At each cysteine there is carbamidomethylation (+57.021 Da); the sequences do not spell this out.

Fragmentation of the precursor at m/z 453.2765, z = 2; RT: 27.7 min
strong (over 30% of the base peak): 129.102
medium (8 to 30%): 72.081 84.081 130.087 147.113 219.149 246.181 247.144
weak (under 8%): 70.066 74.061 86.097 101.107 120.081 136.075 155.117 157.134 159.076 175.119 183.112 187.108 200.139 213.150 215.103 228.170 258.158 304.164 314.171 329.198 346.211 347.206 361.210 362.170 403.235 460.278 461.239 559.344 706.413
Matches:
1. AKFVVDVK: 99%
Modifications: none
Error: +0.3 ppm
Cleavages seen: 6 of 7
Peak annotations: 129.102 = y1-H2O, 84.081 = imm. K-NH3, 246.181 = y2, 147.113 = y1, 130.087 = y1-NH3, 72.081 = imm. V, 200.139 = b2, 314.171 = int. VVD, 461.239 = int. FVVD, 120.081 = imm. F, 706.413 = y6, 460.278 = y4, 361.210 = y3, 347.206 = b3, 183.112 = b2-NH3, 346.211 = int. FVV, 559.344 = y5, 228.170 = y2-H2O, 101.107 = imm. K, 329.198 = b3-H2O

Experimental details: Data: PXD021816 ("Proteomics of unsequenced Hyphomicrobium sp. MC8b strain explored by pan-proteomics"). Sample: Hyphomicrobium sp. MC8b. Sample details: strain: MC8b; material: cells; medium: mineral minimal medium; time: exponential phase; genome: PRJEB40967. Proteolysis was carried out with trypsin. For these measurements the instrument was Q Exactive HF.